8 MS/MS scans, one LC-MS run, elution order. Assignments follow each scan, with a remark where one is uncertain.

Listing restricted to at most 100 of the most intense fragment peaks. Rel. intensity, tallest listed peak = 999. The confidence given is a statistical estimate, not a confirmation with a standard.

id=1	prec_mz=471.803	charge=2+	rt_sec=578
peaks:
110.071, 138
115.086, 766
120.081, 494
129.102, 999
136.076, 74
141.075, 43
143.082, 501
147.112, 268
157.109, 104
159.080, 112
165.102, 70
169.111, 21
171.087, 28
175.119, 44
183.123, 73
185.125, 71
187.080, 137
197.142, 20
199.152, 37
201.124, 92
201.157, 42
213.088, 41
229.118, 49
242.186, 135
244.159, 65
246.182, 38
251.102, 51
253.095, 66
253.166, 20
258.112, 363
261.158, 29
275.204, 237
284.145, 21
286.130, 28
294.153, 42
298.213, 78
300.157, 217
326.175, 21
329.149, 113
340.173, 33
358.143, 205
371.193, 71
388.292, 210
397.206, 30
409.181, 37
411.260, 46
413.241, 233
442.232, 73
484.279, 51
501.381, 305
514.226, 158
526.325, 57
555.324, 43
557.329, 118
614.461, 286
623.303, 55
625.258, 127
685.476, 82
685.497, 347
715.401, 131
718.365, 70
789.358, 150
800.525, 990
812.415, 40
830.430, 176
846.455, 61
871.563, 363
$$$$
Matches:
* ALEGALKIK	0.60
* NDVILLKK	0.05
* something else	0.35
Peaks accounted for for the first candidate:
147.11,y1
388.29,y3
501.38,y4
871.56,y8
185.13,b2
371.19,b4
442.23,b5
555.32,b6
129.10,y1-H2O
242.19,y2-H2O

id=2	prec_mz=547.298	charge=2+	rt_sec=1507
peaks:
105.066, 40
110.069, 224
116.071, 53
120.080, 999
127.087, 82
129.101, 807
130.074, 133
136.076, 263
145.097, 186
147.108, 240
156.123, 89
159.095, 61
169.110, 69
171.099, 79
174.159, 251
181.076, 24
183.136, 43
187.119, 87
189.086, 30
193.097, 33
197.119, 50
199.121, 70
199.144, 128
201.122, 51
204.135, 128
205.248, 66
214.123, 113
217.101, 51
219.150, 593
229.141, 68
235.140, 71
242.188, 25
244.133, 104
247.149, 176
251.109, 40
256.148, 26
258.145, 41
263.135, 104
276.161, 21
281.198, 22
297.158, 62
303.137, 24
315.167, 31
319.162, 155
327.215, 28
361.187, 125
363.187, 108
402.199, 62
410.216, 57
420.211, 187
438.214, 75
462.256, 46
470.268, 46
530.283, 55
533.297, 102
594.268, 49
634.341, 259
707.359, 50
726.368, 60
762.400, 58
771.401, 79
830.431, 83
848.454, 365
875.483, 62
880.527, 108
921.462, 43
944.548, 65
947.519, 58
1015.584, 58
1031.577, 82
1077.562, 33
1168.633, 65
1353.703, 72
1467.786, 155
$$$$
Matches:
* FVNVTLTN(+0.98)GK	0.99
Monoisotopic mass: 1092.5815 Da; Intensity explained: 34%; Bond coverage: 7 of 9
Peaks accounted for:
204.14,y2
319.16,y3
420.21,y4
533.30,y5
634.34,y6
247.15,b2
361.19,b3
402.20,y4-H2O
258.15,y5-H2O++
830.43,y8-NH3
219.15,a2
297.16,int NVT-H2O
315.17,int NVT
120.08,immonium F

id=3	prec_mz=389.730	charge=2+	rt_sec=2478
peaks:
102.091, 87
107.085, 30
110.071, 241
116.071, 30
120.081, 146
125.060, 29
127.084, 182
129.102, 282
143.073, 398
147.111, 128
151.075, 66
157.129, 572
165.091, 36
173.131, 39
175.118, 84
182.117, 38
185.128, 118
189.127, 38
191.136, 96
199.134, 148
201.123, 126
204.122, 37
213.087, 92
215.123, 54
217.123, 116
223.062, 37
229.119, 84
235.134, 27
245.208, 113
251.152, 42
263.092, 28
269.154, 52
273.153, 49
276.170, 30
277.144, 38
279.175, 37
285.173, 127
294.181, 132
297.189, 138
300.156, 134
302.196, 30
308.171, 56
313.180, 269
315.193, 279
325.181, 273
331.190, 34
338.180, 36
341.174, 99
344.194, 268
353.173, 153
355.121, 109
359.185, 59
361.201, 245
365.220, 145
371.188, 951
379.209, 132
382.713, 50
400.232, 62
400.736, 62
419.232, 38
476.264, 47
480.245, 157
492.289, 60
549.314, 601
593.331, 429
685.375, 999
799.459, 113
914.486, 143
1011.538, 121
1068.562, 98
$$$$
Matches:
* ALLDAFK as its M+1 isotope	0.85
* something else	0.15
Monoisotopic mass: 776.4432 Da; Intensity explained: 15%; Bond coverage: 5 of 6
Peaks accounted for:
147.11,y1
294.18,y2
365.22,y3
480.25,y4
593.33,y5
185.13,b2
129.10,y1-H2O
276.17,y2-H2O
120.08,immonium F

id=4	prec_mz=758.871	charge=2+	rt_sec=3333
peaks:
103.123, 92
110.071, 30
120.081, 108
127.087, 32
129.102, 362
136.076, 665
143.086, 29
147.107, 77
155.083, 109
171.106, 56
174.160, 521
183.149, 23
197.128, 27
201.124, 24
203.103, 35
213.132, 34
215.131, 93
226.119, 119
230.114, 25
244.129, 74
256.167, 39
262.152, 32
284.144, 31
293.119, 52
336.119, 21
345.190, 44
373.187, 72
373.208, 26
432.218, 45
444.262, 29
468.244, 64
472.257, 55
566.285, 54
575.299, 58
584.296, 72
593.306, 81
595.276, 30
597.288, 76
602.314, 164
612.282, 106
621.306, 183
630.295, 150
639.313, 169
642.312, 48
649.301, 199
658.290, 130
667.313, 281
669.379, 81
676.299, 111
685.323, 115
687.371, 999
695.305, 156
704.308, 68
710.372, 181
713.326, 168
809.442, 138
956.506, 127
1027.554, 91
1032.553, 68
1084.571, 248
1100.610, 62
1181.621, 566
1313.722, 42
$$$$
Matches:
* N(+0.98)GYPGAFVIESSFK	0.90
Monoisotopic mass: 1515.7246 Da; Intensity explained: 36%; Bond coverage: 8 of 13
Peaks accounted for:
468.24,y4
597.29,y5
710.37,y6
809.44,y7
956.51,y8
1027.55,y9
1084.57,y10
1181.62,y11
336.12,b3
129.10,y1-H2O
226.12,int PGA
373.19,int PGAF
472.26,int PGAFV
120.08,immonium F
136.08,immonium Y

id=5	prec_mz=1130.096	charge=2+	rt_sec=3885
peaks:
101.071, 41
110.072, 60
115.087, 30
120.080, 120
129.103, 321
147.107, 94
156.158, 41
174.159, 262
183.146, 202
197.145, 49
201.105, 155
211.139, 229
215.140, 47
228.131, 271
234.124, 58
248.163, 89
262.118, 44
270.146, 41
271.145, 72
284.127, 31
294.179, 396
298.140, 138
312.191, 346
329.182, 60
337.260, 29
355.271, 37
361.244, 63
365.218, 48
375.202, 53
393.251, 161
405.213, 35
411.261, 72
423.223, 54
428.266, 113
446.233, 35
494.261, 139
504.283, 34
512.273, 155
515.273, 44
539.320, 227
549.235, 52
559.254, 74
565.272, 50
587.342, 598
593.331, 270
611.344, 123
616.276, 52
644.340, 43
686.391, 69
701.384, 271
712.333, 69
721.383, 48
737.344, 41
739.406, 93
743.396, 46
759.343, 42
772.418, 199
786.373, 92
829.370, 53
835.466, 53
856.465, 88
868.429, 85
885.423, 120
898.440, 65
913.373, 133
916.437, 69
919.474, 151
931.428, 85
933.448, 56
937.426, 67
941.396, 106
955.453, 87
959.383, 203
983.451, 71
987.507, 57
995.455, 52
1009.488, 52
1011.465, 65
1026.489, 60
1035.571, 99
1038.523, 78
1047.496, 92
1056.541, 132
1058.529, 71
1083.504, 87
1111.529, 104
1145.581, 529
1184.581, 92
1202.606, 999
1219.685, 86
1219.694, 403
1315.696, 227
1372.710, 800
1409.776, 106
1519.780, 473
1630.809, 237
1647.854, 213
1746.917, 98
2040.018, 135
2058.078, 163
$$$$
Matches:
* AEPLTVQFGLGPEFANPELTK as its M+1 isotope	0.99
Monoisotopic mass: 2257.1630 Da; Intensity explained: 56%; Bond coverage: 15 of 20
Peaks accounted for:
248.16,y2
361.24,y3
587.34,y5
701.38,y6
772.42,y7
919.47,y8
1145.58,y10
1202.61,y11
1315.70,y12
1372.71,y13
1519.78,y14
1647.85,y15
1746.92,y16
2058.08,y19
298.14,b3
512.27,b5
611.34,b6
739.41,b7
129.10,y1-H2O
1184.58,y11-H2O
1630.81,y15-NH3
494.26,b5-H2O
593.33,b6-H2O
721.38,b7-H2O
270.15,a3
215.14,int LT
284.13,int GPE
312.19,int PLT
329.18,int TVQ
375.20,int VQF
411.26,int PLTV
539.32,int PLTVQ
559.25,int PEFAN
686.39,int PLTVQF
101.07,immonium Q
120.08,immonium F

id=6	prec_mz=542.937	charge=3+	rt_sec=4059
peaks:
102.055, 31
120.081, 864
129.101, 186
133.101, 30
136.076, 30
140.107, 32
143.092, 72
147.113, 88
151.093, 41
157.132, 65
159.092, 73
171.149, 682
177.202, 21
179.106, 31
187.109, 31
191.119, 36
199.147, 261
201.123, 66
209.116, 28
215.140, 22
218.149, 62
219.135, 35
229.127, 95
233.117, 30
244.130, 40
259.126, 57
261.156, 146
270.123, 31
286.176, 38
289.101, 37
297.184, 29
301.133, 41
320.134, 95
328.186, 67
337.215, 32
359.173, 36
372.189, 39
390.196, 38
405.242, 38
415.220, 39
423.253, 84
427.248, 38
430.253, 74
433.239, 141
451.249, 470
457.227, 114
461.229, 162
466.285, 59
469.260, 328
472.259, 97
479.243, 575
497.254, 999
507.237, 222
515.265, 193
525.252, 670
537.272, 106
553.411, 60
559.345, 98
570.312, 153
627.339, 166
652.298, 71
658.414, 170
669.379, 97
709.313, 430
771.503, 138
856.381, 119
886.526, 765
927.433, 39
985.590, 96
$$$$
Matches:
* WTALLNAFGDFENK as its M+1 isotope	0.98
Monoisotopic mass: 1624.7886 Da; Intensity explained: 24%; Bond coverage: 10 of 13
Peaks accounted for:
147.11,y1
261.16,y2
390.20,y3
537.27,y4
652.30,y5
709.31,y6
856.38,y7
927.43,y8
359.17,b3
472.26,b4
129.10,y1-H2O
244.13,y2-NH3
372.19,y3-H2O
270.12,b2-H2O
286.18,int TAL
102.06,immonium E
120.08,immonium F
159.09,immonium W

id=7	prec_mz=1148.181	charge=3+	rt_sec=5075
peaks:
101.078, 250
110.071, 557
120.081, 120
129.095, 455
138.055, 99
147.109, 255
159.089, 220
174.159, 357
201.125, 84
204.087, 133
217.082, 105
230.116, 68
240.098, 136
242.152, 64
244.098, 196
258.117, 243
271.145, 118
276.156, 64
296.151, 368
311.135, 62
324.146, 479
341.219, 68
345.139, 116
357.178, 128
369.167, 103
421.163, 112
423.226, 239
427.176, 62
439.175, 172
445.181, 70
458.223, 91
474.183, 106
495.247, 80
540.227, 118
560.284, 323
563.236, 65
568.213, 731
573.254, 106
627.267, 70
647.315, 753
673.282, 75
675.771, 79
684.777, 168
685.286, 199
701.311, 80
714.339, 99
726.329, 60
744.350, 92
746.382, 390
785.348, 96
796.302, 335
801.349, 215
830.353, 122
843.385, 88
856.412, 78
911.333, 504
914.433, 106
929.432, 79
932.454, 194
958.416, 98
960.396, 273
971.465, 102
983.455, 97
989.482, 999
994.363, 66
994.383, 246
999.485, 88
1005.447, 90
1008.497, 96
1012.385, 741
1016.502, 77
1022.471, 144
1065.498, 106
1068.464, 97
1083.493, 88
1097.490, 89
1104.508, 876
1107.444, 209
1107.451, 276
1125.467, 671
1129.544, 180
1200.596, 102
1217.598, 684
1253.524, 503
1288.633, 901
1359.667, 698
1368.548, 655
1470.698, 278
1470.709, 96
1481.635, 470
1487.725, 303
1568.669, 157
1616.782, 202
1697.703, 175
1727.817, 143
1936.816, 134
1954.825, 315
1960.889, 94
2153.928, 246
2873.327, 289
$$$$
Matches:
* HWDEPMDTLQDLSEQEQAALDGWVSHFEK as its M+1 isotope	0.99
Monoisotopic mass: 3440.5255 Da; Intensity explained: 71%; Bond coverage: 25 of 28
Peaks accounted for:
276.16,y2
423.23,y3
560.28,y4
647.32,y5
746.38,y6
932.45,y7
989.48,y8
495.25,y8++
1104.51,y9
1217.60,y10
1288.63,y11
1359.67,y12
1487.73,y13
1616.78,y14
1960.89,y17
324.15,b2
439.18,b3
568.21,b4
796.30,b6
911.33,b7
1012.39,b8
1125.47,b9
563.24,b9++
1253.52,b10
627.27,b10++
1368.55,b11
684.78,b11++
1481.64,b12
1568.67,b13
1697.70,b14
1954.83,b16
2153.93,b18
458.22,y7-NH3++
971.47,y8-H2O
1470.70,y13-NH3
1727.82,y15-NH3
421.16,b3-H2O
994.36,b8-H2O
1107.45,b9-H2O
675.77,b11-H2O++
1936.82,b16-H2O
1068.46,b18-H2O++
296.15,a2
201.13,int LS
217.08,int DT
242.15,int LQ
345.14,int SEQ
357.18,int LQD
474.18,int SEQE
110.07,immonium H
120.08,immonium F
159.09,immonium W

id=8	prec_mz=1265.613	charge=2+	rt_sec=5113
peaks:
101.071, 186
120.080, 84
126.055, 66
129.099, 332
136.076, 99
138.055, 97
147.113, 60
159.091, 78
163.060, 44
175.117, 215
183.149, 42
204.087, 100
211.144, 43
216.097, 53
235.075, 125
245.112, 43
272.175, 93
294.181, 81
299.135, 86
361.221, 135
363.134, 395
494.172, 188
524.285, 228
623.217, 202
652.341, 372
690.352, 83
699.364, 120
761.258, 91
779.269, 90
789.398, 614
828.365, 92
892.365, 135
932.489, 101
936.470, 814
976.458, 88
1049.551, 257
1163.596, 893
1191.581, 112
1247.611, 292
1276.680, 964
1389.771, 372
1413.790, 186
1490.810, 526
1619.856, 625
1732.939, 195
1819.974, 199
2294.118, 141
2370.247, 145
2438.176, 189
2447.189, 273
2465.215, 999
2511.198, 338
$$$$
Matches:
* M(+15.99)SQMESSIETIINIFHQYSVR as its M+1 isotope	0.99
Monoisotopic mass: 2528.2039 Da; Intensity explained: 65%; Bond coverage: 19 of 20
Peaks accounted for:
175.12,y1
361.22,y3
524.29,y4
652.34,y5
789.40,y6
936.47,y7
1049.55,y8
1163.60,y9
1276.68,y10
1389.77,y11
1490.81,y12
1619.86,y13
1732.94,y14
1819.97,y15
1191.58,y20++
235.08,b2
363.13,b3
494.17,b4
623.22,b5
299.14,b3-CH4SO
779.27,b7-H2O
216.10,int SQ
101.07,immonium Q
120.08,immonium F
136.08,immonium Y

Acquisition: Enzyme: trypsin.